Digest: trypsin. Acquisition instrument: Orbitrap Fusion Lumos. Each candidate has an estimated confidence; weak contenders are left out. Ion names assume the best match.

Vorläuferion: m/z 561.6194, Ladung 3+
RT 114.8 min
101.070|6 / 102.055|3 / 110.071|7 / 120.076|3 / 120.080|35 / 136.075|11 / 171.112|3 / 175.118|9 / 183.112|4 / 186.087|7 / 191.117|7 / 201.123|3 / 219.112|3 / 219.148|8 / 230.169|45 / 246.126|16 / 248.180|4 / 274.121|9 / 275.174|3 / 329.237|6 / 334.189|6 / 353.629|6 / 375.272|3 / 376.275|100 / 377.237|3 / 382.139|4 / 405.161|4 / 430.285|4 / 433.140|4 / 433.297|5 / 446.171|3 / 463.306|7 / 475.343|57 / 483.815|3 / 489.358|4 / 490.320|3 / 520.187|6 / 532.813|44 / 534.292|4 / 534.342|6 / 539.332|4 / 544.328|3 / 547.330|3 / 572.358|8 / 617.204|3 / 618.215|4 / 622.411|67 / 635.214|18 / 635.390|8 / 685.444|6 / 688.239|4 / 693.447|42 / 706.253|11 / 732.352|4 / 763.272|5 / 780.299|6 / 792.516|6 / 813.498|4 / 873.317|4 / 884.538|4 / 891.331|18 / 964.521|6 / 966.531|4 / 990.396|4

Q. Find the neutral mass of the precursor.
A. By the relation M = (m/z − 1.00728) × 3, M is 1681.836 Da.

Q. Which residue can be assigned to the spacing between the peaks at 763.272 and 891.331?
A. The gap comes to 128.059. The residue that fits is glutamine (Q), residue mass 128.059.

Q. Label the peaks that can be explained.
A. 376.275 is y1 +K[TMT6plex], 475.343 is y2 +V, 622.411 is y3 +F, 693.447 is y4 +A, 792.516 is y5 +V, 274.121 is b2 +C[Carbamidomethyl]L, 405.161 is b3 +M, 520.187 is b4 +D, 635.214 is b5 +D, 706.253 is b6 +A, 763.272 is b7 +G, 891.331 is b8 +Q, 990.396 is b9 +V, 617.204 is b5-H2O, 688.239 is b6-H2O, 873.317 is b8-H2O, 246.126 is a2, 171.112 is internal-VA, 186.087 is internal-GQ, 191.117 is internal-AF-CO, 219.112 is internal-AF, 433.140 is internal-MDDA, 101.070 is Q immonium, 120.080 is F immonium, 230.169 is cleaved tag

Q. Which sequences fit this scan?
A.
  C[Carbamidomethyl]LMDDAGQVAFVK[TMT6plex] (99%)